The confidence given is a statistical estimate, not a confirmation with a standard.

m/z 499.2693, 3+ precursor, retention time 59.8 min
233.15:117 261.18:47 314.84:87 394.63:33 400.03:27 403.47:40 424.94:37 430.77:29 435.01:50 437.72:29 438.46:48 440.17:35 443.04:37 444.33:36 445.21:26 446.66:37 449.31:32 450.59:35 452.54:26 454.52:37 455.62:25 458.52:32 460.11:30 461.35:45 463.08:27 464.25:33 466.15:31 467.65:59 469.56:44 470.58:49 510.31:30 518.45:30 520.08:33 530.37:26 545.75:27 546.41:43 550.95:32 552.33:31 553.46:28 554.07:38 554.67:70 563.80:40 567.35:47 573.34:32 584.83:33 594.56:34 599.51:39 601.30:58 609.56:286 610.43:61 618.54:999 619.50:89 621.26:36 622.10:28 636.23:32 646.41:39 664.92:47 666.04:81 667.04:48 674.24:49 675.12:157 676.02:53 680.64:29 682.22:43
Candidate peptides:
1) FLEITSGDHHVLK - 55%
2) anything else - 45%
Identified fragments: 233.15 a2, 261.18 b2, 618.54 y11++, 666.04 y12-H2O++, 675.12 y12++

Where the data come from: Species sampled: Haloferax volcanii. Nickel-chelating Sepharose affinity eluates dialyzed, trypsin digested, C18 desalted; nanoLC on 50 cm C18 column, Orbitrap Velos Pro, data-dependent CID or HCD MS/MS; Proteome Discoverer SEQUEST search. Experimental condition: material: cytoplasmic extract, nickel affinity eluate; extract: His6-tag co-affinity isolation, tryptic digest. The peptides result from digestion with trypsin. Instrument: LTQ Orbitrap Velos (fragmentation by CID). Expect fragment mass errors of up to 0.5 m/z.